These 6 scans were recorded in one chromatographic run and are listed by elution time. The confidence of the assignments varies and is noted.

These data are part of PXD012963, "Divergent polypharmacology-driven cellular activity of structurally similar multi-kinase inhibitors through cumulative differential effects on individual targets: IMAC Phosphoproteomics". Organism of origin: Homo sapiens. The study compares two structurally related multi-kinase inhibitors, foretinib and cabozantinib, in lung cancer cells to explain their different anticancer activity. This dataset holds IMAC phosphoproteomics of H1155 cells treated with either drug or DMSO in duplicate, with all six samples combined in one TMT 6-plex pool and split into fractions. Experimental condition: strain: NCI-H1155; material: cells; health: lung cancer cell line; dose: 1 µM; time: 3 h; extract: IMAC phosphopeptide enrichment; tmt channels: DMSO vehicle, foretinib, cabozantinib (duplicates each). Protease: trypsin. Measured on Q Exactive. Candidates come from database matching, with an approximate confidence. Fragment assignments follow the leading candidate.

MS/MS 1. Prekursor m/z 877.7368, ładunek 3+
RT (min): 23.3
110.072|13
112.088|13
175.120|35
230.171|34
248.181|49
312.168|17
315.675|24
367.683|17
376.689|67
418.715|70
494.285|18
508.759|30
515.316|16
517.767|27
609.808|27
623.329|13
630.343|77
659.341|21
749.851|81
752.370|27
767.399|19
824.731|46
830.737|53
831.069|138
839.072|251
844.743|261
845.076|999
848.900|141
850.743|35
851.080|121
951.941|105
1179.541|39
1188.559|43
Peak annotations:
110.072 → Imm-H
112.088 → Imm-R-NH3
175.120 → y1
230.171 → tag ion
312.168 → y4++
315.675 → b3++
367.683 → y5-H2O++
376.689 → y5++
418.715 → b5-H3PO4++
494.285 → y3
515.316 → b2
517.767 → b7-H3PO4++
609.808 → b9-H3PO4++
623.329 → y4
630.343 → b3
659.341 → b10-H3PO4++
749.851 → y12++
752.370 → y5
767.399 → b4
844.743 → prec-H3PO4+++
845.076 → prec-H3PO4+++ isotope
848.900 → y14++
951.941 → y16-H3PO4++
Potential peptides:
#1 [TMT6plex]-ERDHS[Phospho]PTPSVFNSDEERYR as its M+1 isotope [confident]
Backbone bonds with an ion: 9 of 18
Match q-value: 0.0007
Protein match: Pre-mRNA 3'-end-processing factor FIP1 (FIP1L1, Q6UN15)
Taxon: Homo sapiens
Observed mass: 2630.189 Da (M+1 peak)

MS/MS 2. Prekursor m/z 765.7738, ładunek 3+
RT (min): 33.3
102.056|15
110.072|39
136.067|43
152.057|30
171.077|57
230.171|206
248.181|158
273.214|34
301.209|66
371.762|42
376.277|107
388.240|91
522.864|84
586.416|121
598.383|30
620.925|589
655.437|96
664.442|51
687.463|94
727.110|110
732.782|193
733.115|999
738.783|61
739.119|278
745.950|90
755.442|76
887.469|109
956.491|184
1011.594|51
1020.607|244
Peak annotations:
230.171 → tag ion
273.214 → a1
301.209 → b1
376.277 → y1
388.240 → b2
522.864 → y5++
586.416 → y3
598.383 → b4
620.925 → y7++
655.437 → y8-H3PO4++
687.463 → y4
732.782 → prec-H3PO4+++
733.115 → prec-H3PO4+++ isotope
755.442 → b11-H3PO4++
887.469 → b7
956.491 → b8-H3PO4
Potential peptides:
#1 [TMT6plex]-ASPLSSDS[Phospho]PVK[TMT6plex]TPIK[TMT6plex] as its M+1 isotope [confident]
Backbone bonds with an ion: 9 of 14
Protein match: C2 domain-containing protein 2 (C2CD2, Q9Y426)
Taxon: Homo sapiens
Observed mass: 2294.300 Da (M+1 peak)

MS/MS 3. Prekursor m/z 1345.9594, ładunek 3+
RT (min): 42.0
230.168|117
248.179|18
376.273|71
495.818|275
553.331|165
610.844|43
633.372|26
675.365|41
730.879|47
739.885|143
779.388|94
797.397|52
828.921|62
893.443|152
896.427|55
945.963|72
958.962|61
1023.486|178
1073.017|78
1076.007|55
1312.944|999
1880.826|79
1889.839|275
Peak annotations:
230.168 → tag ion
376.273 → y1
495.818 → y4++
553.331 → y5++
610.844 → y6++
633.372 → y3
675.365 → y7++
730.879 → y8-H2O++
739.885 → y8++
779.388 → b9++
797.397 → y9++
828.921 → b10++
893.443 → b11++
896.427 → y11-H3PO4++
945.963 → y12-H3PO4++
958.962 → b12++
1023.486 → b13++
1073.017 → b14++
1076.007 → y14-H3PO4++
1889.839 → y11
Potential peptides:
#1 [TMT6plex]-YEK[TMT6plex]FGESEEVEMEVES[Phospho]DEEDDK[TMT6plex]QEK[TMT6plex] as its M+2 isotope [confident]
Backbone bonds with an ion: 14 of 24
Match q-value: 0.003
Protein match: Splicing factor 3A subunit 1 (SF3A1, Q15459)
Taxon: Homo sapiens
Observed mass: 4034.856 Da (M+2 peak)

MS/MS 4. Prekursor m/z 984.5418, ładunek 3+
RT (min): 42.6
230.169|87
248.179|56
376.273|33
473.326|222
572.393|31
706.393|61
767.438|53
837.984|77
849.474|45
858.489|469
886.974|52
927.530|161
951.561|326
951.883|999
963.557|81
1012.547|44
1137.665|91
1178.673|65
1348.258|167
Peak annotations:
230.169 → tag ion
376.273 → y1
473.326 → y2
572.393 → y3
706.393 → b4
767.438 → b9++
837.984 → y13-H3PO4++
858.489 → b11-H3PO4++
886.974 → y13++
927.530 → y6
963.557 → b13-H3PO4++
1012.547 → b13++
1137.665 → y8
1178.673 → b6
Potential peptides:
#1 [TMT6plex]-TFLDK[TMT6plex]DAQRLS[Phospho]PIPEEVPK[TMT6plex] as its M+1 isotope [fairly confident]
Backbone bonds with an ion: 8 of 18
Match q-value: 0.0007
Protein match: Remodeling and spacing factor 1 (RSF1, Q96T23)
Taxon: Homo sapiens
Observed mass: 2950.604 Da (M+1 peak)

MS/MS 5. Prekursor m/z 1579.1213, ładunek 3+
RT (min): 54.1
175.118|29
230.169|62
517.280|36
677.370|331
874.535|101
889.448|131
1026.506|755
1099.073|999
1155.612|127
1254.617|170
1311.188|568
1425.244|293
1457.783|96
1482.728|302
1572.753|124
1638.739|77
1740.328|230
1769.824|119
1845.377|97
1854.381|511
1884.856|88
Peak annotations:
175.118 → y1
230.169 → tag ion
517.280 → b3
677.370 → y5
874.535 → b4
889.448 → y7
1026.506 → y8
1099.073 → b16++
1155.612 → b17++
1254.617 → y10
1311.188 → b20++
1425.244 → b22++
1457.783 → b10
1638.739 → y14-H2O
1769.824 → y15
1884.856 → y16
Potential peptides:
#1 [TMT6plex]-TGEK[TMT6plex]PNGSVEPERELDLPVDLDDISEADLDHPDLFQNR as its M+2 isotope [fairly confident]
Backbone bonds with an ion: 13 of 37
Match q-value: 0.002
Protein match: Secretogranin-2 (SCG2, P13521)
Taxon: Homo sapiens
Observed mass: 4734.342 Da (M+2 peak)

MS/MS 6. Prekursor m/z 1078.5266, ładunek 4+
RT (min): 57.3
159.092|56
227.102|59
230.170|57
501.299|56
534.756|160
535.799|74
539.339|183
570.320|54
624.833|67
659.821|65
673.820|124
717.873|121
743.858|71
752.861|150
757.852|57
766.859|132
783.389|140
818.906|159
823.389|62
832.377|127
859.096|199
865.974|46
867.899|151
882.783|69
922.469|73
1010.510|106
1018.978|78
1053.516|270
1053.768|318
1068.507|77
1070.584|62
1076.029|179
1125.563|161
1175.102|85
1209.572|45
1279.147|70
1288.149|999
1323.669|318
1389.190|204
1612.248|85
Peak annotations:
159.092 → Imm-W
227.102 → internal PE
230.170 → tag ion
501.299 → b2
534.756 → b7-H2O++
535.799 → y6++
539.339 → y2
570.320 → b3-H3PO4
624.833 → b9-H3PO4++
673.820 → b9++
717.873 → b10-H3PO4++
757.852 → b10-H2O++
766.859 → b10++
783.389 → b11-H3PO4++
818.906 → b12-H3PO4++
832.377 → b11++
859.096 → y17+++
865.974 → y10++
867.899 → b12++
882.783 → y18+++
1010.510 → y12++
1068.507 → b7-H2O
1070.584 → y6
1076.029 → y13++
1125.563 → y14++
1175.102 → y15++
1279.147 → y17-H2O++
1288.149 → y17++
1323.669 → y18++
1389.190 → y19++
Potential peptides:
#1 [TMT6plex]-RDS[Phospho]FIGTPYWMAPEVVMC[Carbamidomethyl]ETSK[TMT6plex]DRPYDYK[TMT6plex] as its M+2 isotope [tentative]
#2 [TMT6plex]-RDSFIGT[Phospho]PYWMAPEVVMC[Carbamidomethyl]ETSK[TMT6plex]DRPYDYK[TMT6plex] as its M+2 isotope [doubtful]
Positional isomers that this scan does not fully resolve.
Protein match: STE20-like serine/threonine-protein kinase (SLK, Q9H2G2)
Taxon: Homo sapiens
Observed mass: 4310.077 Da (M+2 peak)